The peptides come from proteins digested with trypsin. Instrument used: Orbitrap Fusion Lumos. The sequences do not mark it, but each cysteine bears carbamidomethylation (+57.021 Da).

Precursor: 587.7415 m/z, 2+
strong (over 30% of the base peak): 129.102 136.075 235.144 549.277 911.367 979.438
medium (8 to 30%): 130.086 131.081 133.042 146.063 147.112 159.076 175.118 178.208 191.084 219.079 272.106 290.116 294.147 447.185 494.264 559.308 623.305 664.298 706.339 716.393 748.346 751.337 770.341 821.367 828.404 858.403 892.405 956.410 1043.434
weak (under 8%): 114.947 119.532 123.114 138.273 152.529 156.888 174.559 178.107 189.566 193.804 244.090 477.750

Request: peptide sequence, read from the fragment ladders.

The precursor appears at m/z 587.7415 with charge 2+; its neutral mass is 1173.468 Da.

Reading the y ions from the C-terminus, with water plus a proton (19.018) as the start:
y1 147.112: +128.094 = K
y2 294.147: +147.035 = M(+15.99)
y4 494.264: +200.117 = a mass that would fit L/I + S, or T + V
y5 623.305: +129.041 = E
y6 770.341: +147.036 = M(+15.99)
y ion 956.410: +186.069 = a mass that would fit W, or A + D, or E + G
y ion 1043.434: +87.024 = S
Final y -> MH+: 131.04 = M

b series | from N-terminus | start H+ (1.007):
b2 219.079: +218.072 = a mass that would fit A + M(+15.99), or M + S
b3 290.116: +71.037 = A

Between the cleavages of b 290.116 and y 770.341, by the precursor mass: 115.03 = D

Result: MSADM[+15.9949]E(200.117 Da)M[+15.9949]K, incomplete where a mass is shown.

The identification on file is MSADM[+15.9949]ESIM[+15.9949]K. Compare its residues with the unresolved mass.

Gap 200.117 -> SI (200.116)
The peptide's calculated mass is 1173.472 Da.

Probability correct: 99%
Fragment assignments: y1+ (147.112); y2+ (294.147); y4+ (494.264); y5+ (623.305); y6+ (770.341); y8+ (956.410); y9+ (1043.434); b2+ (219.079); b3+ (290.116); y1-H2O+ (129.102); y1-NH3+ (130.086); y5-CH4SO+ (559.308); y6-CH4SO+ (706.339); y7-CH4SO+ (821.367); y8-CH4SO+ (892.405); y9-CH4SO+ (979.438); b3-H2O+ (272.106); a2+ (191.084)